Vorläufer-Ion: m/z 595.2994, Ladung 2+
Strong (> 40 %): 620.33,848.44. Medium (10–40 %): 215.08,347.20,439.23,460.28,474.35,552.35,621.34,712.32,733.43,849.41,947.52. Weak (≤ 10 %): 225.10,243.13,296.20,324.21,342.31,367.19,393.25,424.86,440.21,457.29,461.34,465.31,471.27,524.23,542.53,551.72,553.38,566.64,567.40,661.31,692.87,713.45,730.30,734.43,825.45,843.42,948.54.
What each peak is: y4 620.33, y6 848.44, b4-H2O 439.23, y3 460.28, y7 947.52, y7²⁺ 474.35, y5 733.43, b5-H2O 552.35, y2 347.20, y4 13C 621.34, a2 215.08, y6 13C 849.41, b6-H2O 712.32, y5 13C 734.43, y7-H2O²⁺ 465.31, y7 13C 948.54, b2 243.13, b3-H2O 324.21, b4 457.29, y6²⁺ 424.86, b7 843.42, b3 342.31, b6 730.30, b7-H2O 825.45, y3 13C 461.34, b4-H2O 13C 440.21, y5²⁺ 367.19, b6-H2O 13C 713.45, b2-H2O 225.10
Call: EIVDLC(cam)LD(cam)R 75%
Neutral mass: 1188.584 Da

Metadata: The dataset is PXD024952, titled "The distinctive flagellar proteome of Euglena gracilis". The sample was sourced from Euglena gracilis. Sample details: strain: Z1; medium: Hutner's medium; material: flagellar fraction. Proteins were proteolysed with trypsin. Instrument: LTQ Orbitrap Velos (fragmentation by CID). Expect fragment mass errors of up to 0.5 m/z.